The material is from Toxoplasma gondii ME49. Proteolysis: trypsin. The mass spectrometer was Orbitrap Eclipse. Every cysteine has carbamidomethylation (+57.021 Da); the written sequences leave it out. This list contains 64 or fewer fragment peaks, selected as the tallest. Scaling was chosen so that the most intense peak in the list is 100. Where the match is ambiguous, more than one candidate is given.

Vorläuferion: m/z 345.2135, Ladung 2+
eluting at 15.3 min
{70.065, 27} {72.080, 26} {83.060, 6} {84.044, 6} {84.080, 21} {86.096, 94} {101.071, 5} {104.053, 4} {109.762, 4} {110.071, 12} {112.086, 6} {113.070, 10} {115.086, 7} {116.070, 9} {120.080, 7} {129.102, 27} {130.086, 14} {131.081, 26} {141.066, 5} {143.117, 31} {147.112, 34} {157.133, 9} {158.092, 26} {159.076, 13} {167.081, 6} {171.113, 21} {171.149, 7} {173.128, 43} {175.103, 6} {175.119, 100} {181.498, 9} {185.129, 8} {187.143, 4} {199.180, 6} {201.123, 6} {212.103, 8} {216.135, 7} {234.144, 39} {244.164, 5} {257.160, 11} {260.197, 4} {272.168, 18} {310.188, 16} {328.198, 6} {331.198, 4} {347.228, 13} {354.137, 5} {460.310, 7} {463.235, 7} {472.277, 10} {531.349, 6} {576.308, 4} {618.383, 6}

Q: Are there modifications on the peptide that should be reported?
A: No modifications to list.

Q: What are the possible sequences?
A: ASALISK
Match confidence: very strong

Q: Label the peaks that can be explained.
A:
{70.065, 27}[unknown] {72.080, 26}[unknown] {83.060, 6}[unknown] {84.044, 6}[unknown] {84.080, 21}[immonium K-NH3] {86.096, 94}[immonium L/I] {101.071, 5}[unknown] {104.053, 4}[unknown] {109.762, 4}[unknown] {110.071, 12}[unknown] {112.086, 6}[unknown] {113.070, 10}[unknown] {115.086, 7}[unknown] {116.070, 9}[unknown] {120.080, 7}[unknown] {129.102, 27}[y1-H2O] {130.086, 14}[y1-NH3] {131.081, 26}[a2] {141.066, 5}[b2-H2O] {143.117, 31}[unknown] {147.112, 34}[y1] {157.133, 9}[unknown] {158.092, 26}[unknown] {159.076, 13}[b2] {167.081, 6}[unknown] {171.113, 21}[unknown] {171.149, 7}[unknown] {173.128, 43}[unknown] {175.103, 6}[unknown] {175.119, 100}[unknown] {181.498, 9}[unknown] {185.129, 8}[unknown] {187.143, 4}[unknown] {199.180, 6}[unknown] {201.123, 6}[unknown] {212.103, 8}[b3-H2O] {216.135, 7}[y2-H2O] {234.144, 39}[y2] {244.164, 5}[unknown] {257.160, 11}[unknown] {260.197, 4}[unknown] {272.168, 18}[unknown] {310.188, 16}[unknown] {328.198, 6}[unknown] {331.198, 4}[unknown] {347.228, 13}[y3] {354.137, 5}[unknown] {460.310, 7}[y4] {463.235, 7}[unknown] {472.277, 10}[unknown] {531.349, 6}[y5] {576.308, 4}[unknown] {618.383, 6}[y6]

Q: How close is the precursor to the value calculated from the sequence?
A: The expected m/z is 345.2132, making the error +0.7 ppm.

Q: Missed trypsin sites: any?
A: No missed cleavages.

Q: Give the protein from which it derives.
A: isoleucine--tRNA ligase (TGME49_207640, S8FC74), residues 849 to 855 (other genes whose proteins hold it: 1).

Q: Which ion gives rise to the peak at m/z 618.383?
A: m/z 618.383 is y6: the last 6 residues (SALISK), charge 1+.